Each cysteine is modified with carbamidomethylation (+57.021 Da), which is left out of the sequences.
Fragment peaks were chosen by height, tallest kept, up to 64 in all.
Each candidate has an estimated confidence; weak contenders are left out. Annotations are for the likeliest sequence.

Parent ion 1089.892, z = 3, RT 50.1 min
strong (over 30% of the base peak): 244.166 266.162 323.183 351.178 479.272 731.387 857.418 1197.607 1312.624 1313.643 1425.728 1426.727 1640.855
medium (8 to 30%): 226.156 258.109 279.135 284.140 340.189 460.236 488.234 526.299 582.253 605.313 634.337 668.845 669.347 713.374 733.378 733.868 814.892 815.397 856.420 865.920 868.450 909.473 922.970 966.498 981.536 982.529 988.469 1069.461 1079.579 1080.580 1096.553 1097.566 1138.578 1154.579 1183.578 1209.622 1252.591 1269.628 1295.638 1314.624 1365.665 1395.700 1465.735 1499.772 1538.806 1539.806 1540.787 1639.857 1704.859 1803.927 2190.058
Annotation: y2 (244.166), y5 (634.337), y6 (731.387), y7 (868.450), y8 (981.536), y9 (1096.553), y10 (1197.607), y11 (1312.624), y12 (1425.728), y12++ (713.374), y13 (1538.806), y14 (1639.857), b4 (351.178), b5 (479.272), b8 (909.473), b9 (966.498), b10 (1079.579), b12++ (668.845), b13 (1465.735), b13++ (733.378), b14++ (814.892), y2-H2O (226.156), b15-H2O++ (856.420), a4 (323.183), int(EQ) (258.109), int(HK) (266.162), int(PW) (284.140), int(PWFG) (488.234), b12++ isotope (669.347), b14++ isotope (815.397), b10 isotope (1080.580), y9 isotope (1097.566), y12 isotope (1426.727), y13 isotope (1539.806)
Peptide matches:
1. AAAHKPWFGIEQEYTLLDTDLHPFGWPK | 0.99
Calculated monoisotopic mass: 3266.6189 Da
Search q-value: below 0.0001
Order not shown by the fragments: A1-H4, P6-F8, E11-Q12, F24-W26, P27-K28

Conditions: Proteins were cut into peptides with trypsin. Source instrument: Q Exactive HF.